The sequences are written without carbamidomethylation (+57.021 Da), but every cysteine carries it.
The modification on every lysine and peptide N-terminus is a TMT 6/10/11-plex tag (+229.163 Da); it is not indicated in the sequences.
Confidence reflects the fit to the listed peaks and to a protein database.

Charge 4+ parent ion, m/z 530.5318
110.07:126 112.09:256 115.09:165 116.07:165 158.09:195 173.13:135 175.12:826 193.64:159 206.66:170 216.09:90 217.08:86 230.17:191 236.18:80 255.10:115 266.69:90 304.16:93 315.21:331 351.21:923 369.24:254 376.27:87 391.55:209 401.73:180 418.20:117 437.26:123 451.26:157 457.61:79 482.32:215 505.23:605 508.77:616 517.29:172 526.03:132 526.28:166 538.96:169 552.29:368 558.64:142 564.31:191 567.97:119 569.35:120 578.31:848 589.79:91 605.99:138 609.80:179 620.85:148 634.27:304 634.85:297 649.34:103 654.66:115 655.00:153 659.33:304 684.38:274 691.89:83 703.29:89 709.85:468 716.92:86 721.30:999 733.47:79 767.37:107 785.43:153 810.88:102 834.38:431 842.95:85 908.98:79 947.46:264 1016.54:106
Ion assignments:
m/z 175.12: y1 +R
m/z 304.16: y2 +E
m/z 418.20: y3 +N
m/z 505.23: y4 +S
m/z 634.27: y5 +E
m/z 721.30: y6 +S
m/z 834.38: y7 +L
m/z 947.46: y8 +L
m/z 552.29: y9^2 +R
m/z 609.80: y10^2 +D
m/z 659.33: y11^2 +V
m/z 709.85: y12^2 +T
m/z 767.37: y13^2 +D
m/z 810.88: y14^2 +S
m/z 193.64: b1^2 +R
m/z 351.21: b4^2 +LSD
m/z 401.73: b5^2 +T
m/z 451.26: b6^2 +V
m/z 1016.54: b7 +D
m/z 508.77: b7^2
m/z 391.55: b8^3 +R
m/z 538.96: b12^3
m/z 567.97: b13^3 +S
m/z 605.99: b14^3 +N
m/z 158.09: y1-17
m/z 703.29: y6-18
m/z 482.32: b2-17
m/z 569.35: b3-17
m/z 684.38: b4-17
m/z 785.43: b5-17
m/z 578.31: b8-17^2
m/z 634.85: b9-17^2
m/z 842.95: b13-17^2
m/z 526.03: prec-18^4
m/z 526.28: prec-17^4
m/z 217.08: internal-DT
m/z 112.09: imm R-17
m/z 230.17: cleaved tag
Peptide call: RLSDTVDRLLSESNER
Match confidence: 99%
Chemical formula: C84[13C]4H152N27[15N]O32; Calculated monoisotopic mass: 2118.1232 Da; Explained intensity: 76%; Backbone bonds with an ion: 15 of 15; Protein's organism: Mus musculus; Residues the ladder does not order: none

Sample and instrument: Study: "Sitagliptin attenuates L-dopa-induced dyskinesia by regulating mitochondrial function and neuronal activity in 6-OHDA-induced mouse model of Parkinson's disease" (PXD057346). Source organism: Mus musculus. Digestion: trypsin. Note that the data were acquired on Orbitrap Exploris 240 with HCD fragmentation.